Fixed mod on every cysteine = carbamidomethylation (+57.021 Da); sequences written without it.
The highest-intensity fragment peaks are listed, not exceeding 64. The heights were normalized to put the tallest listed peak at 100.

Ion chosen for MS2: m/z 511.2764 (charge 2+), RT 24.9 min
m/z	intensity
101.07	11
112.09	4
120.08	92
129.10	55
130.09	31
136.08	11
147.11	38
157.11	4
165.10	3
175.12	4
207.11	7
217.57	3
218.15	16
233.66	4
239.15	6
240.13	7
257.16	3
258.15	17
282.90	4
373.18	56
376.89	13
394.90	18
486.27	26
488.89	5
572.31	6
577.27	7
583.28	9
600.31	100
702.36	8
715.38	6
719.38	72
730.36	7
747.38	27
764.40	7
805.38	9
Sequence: RTDLNFQK (99%)
PTMs: none | Precursor mass error: +2.9 ppm | Explained intensity: 80% | Backbone bonds with an ion: 6 of 7 | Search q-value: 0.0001 | Protein: Erythromycin esterase family protein (FUT82_07720, A0A0B7GVQ1) | Protein positions: 374-381 | Neutral mass: 1020.538 Da | Residues whose order the peaks leave open: R1-T2
Peak labels: [(600.31, "b5"), (120.08, "imm. F"), (719.38, "a6"), (373.18, "b3"), (129.10, "y1-H2O"), (147.11, "y1"), (130.09, "y1-NH3"), (747.38, "b6"), (486.27, "b4"), (258.15, "y2-NH3"), (101.07, "imm. Q"), (583.28, "b5-NH3"), (764.40, "y6"), (730.36, "b6-NH3"), (112.09, "imm. R-NH3"), (257.16, "y2-H2O")]

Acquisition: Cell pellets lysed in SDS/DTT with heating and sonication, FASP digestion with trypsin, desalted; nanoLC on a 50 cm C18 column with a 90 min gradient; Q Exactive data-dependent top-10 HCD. Recorded for this sample: material: cell pellet. The digest was prepared with trypsin. For these measurements the instrument was Q Exactive.